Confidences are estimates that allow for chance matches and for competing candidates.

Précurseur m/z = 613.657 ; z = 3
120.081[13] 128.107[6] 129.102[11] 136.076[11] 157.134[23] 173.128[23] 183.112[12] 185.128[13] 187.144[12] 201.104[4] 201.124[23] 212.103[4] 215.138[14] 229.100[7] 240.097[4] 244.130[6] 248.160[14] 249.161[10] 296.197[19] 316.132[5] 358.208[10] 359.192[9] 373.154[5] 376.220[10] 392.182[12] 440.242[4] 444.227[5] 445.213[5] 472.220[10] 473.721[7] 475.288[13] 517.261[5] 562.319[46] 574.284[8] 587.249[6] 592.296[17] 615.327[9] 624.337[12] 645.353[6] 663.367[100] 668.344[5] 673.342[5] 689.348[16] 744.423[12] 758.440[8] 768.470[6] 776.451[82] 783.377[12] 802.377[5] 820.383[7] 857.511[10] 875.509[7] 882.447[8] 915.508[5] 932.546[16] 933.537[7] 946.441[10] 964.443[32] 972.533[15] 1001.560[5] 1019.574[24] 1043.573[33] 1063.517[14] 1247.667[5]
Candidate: VTLYDPMSGVLTSVQTK
Chance of being right: 0.99
Modified residues: none
Molecular formula: C81H135N19O27S
Calculated mass: 1837.9496 Da
Intensity explained: 75%
Bonds covered: 12 of 16
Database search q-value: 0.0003
Order not fixed by the main ion series: V1-T2, L3-D5, T16-K17
Fragment ions: 129.102 (y1-18); 136.076 (immonium Y); 173.128 (a2); 183.112 (b2-18); 187.144 (int. TL-28); 201.104 (int. PM-28); 201.124 (b2); 215.138 (int. TL); 229.100 (int. PM); 244.130 (int. SGV); 248.160 (y2); 296.197 (b3-18); 316.132 (int. PMS); 358.208 (y3-18); 359.192 (y3-17); 373.154 (int. PMSG); 376.220 (y3); 392.182 (int. LYD); 472.220 (int. PMSGV); 475.288 (y4); 562.319 (y5); 574.284 (b5-18); 592.296 (b5); 615.327 (y12-18^2+); 624.337 (y12^2+); 645.353 (y6-18); 663.367 (y6); 673.342 (y13-17^2+); 689.348 (b6); 758.440 (y7-18); 776.451 (y7); 802.377 (b7-18); 857.511 (y8-18); 915.508 (y9-17); 932.546 (y9); 946.441 (b9-18); 964.443 (b9); 1001.560 (y10-18); 1019.574 (y10); 1063.517 (b10); 1247.667 (y12)

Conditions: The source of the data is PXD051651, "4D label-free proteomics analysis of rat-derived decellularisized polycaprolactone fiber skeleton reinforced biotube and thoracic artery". The biological source of the sample is Rattus norvegicus. The sample: material: decellularized polycaprolactone fiber reinforced biotube. The proteins had been digested by trypsin. Fragmentation by HCD; spectra measured on Orbitrap Fusion.